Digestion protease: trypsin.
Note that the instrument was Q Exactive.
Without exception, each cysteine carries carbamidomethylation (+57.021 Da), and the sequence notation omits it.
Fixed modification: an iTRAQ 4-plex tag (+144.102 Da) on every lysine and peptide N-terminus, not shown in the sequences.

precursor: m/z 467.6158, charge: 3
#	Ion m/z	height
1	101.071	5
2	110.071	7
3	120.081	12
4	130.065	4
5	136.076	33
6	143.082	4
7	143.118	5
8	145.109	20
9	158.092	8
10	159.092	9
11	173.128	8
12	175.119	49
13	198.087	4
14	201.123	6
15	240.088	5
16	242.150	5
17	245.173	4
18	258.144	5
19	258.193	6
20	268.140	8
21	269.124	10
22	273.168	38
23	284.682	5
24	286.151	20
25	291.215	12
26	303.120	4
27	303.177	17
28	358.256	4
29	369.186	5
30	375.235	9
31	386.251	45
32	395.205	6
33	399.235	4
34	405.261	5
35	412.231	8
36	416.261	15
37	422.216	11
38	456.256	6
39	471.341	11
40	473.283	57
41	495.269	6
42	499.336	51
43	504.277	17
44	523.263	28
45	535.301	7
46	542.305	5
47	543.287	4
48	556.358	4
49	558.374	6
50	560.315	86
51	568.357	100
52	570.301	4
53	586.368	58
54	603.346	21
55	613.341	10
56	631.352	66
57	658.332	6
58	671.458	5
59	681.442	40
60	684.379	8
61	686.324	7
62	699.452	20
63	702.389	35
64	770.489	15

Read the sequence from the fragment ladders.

Charge 3+ and m/z 467.6158 put the neutral mass of the precursor at 1399.826 Da.

Series: y; read from: C-terminus; start: water plus a proton (19.018):
y1 175.119: +156.101 = R
y2 303.177: +128.058 = Q
y3 416.261: +113.084 = L/I
y4 473.283: +57.022 = G
y5 560.315: +87.032 = S
y6 631.352: +71.037 = A
y7 702.389: +71.037 = A
Gap between the last y ion and the whole peptide (MH+): 698.44 = a gap, left open

b series read N-terminus first; origin at a proton (1.007):
b1 273.168: +272.161 = Q with the terminal +144.10
b2 386.251: +113.083 = L/I
b3 499.336: +113.085 = L/I
b4 586.368: +87.032 = S
b5 699.452: +113.084 = L/I
b6 770.489: +71.037 = A

Match = QLLSLAASGLQR, mass (calc.) = 1399.827 Da. The mass differences alone cannot distinguish L from I.

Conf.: 99%
Peaks accounted for: 175.119 y1; 303.177 y2; 416.261 y3; 473.283 y4; 560.315 y5; 631.352 y6; 702.389 y7; 273.168 b1; 386.251 b2; 499.336 b3; 586.368 b4; 699.452 b5; 770.489 b6; 158.092 y1-NH3; 286.151 y2-NH3; 399.235 y3-NH3; 456.256 y4-NH3; 542.305 y5-H2O; 543.287 y5-NH3; 613.341 y6-H2O; 684.379 y7-H2O; 568.357 b4-H2O; 681.442 b5-H2O; 245.173 a1; 358.256 a2; 471.341 a3; 558.374 a4; 671.458 a5; 143.082 int AA; 173.128 int LS-CO; 201.123 int LS; 242.150 int LQ; 258.144 int SGL; 101.071 Q immonium; 145.109 cleaved tag